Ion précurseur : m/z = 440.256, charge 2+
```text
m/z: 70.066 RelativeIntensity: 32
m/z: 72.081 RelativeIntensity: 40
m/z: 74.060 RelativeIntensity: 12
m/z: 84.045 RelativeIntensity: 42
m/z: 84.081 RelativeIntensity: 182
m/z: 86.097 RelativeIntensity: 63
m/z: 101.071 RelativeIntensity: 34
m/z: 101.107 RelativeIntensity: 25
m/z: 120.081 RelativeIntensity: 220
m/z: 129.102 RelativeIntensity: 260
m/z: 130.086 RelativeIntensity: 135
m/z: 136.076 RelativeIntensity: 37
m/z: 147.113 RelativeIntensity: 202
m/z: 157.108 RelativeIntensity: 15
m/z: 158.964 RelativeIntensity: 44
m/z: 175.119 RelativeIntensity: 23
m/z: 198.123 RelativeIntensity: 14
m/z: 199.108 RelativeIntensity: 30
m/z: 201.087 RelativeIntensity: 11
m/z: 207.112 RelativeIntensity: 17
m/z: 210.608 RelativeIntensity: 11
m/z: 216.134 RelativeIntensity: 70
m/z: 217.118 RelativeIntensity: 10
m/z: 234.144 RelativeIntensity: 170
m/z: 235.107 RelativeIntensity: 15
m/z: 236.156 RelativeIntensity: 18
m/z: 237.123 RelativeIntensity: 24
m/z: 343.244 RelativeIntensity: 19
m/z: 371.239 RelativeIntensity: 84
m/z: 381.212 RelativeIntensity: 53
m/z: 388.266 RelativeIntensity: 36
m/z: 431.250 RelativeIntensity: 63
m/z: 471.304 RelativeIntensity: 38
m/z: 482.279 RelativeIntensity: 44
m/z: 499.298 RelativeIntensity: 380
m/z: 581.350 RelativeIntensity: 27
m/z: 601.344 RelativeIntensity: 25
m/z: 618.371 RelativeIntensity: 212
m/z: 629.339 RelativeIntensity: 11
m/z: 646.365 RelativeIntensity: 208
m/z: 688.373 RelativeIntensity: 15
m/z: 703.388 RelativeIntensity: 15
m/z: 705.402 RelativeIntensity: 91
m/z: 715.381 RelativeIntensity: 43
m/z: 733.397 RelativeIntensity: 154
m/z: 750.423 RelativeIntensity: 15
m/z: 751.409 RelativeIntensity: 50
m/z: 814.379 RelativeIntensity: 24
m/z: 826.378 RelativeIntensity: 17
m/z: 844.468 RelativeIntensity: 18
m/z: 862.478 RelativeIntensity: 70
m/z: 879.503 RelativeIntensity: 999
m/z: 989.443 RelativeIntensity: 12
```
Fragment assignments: y1 at 147.113; y2 at 234.144; y3 at 381.212; b3 at 371.239; b4 at 499.298; b5 at 646.365; b6 at 733.397; y1-H2O at 129.102; y1-NH3 at 130.086; y2-H2O at 216.134; y2-NH3 at 217.118; b5-NH3 at 629.339; b6-H2O at 715.381; a3 at 343.244; a4 at 471.304; a5 at 618.371; a6 at 705.402; precursor-H2O 2+ at 431.250; precursor at 879.503; internal FS-CO at 207.112; internal FS at 235.107; T immonium at 74.060; Q-NH3 immonium at 84.045; K-NH3 immonium at 84.081; L/I immonium at 86.097; Q immonium at 101.071; K immonium at 101.107; F immonium at 120.081
Ranked matches:
1. RTLQFSK - 98%
Formula: C39H66N12O11; Theoretical neutral mass: 878.4974 Da; Backbone bonds with an ion: 4 of 6; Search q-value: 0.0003; Taxon: Nitrososphaera viennensis; Measured neutral mass: 878.497 Da

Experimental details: Sample: Nitrososphaera viennensis EN76. Experimental condition: strain: EN76; material: membrane fraction; medium: freshwater medium with ammonium chloride and pyruvate; setting: continuous bioreactor culture; extract: n-dodecyl-beta-D-maltoside solubilised membrane proteins, gel bands. The enzyme used for digestion was trypsin. The instrument in this experiment was Q Exactive HF. Processing: isotope clusters collapsed and converted to charge 1; other peaks left as measured.